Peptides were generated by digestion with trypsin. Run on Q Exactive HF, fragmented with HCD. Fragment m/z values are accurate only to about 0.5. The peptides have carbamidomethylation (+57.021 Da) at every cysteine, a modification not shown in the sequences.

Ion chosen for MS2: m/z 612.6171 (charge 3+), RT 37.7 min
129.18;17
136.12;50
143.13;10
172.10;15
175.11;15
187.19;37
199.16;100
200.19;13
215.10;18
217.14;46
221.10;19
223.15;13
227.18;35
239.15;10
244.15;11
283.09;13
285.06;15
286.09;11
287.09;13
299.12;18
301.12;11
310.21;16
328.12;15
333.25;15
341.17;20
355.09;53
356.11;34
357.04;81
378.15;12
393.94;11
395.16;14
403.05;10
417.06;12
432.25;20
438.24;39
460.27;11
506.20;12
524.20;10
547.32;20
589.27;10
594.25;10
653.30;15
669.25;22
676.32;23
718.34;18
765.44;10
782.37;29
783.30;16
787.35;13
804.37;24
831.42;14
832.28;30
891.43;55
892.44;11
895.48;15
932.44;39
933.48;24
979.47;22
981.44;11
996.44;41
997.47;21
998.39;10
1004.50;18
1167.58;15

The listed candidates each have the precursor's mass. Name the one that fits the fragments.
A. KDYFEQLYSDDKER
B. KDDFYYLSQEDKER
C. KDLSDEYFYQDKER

Final answer: B, KDDFYYLSQEDKER. Matches (b and y ions) = 5 for A, 15 for B and 7 for C.

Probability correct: 99%
Labelled peaks:
  136.12 imm(Y)
  175.11 y1
  244.15 b2
  287.09 y2-NH3
  341.17 b3-H2O
  432.25 y3
  506.20 b4
  547.32 y4
  669.25 b5
  676.32 y5
  787.35 y6-NH3
  804.37 y6
  831.42 b13 2+
  832.28 b6
  891.43 y7
  892.44 y7 13C
  1004.50 y8
  1167.58 y9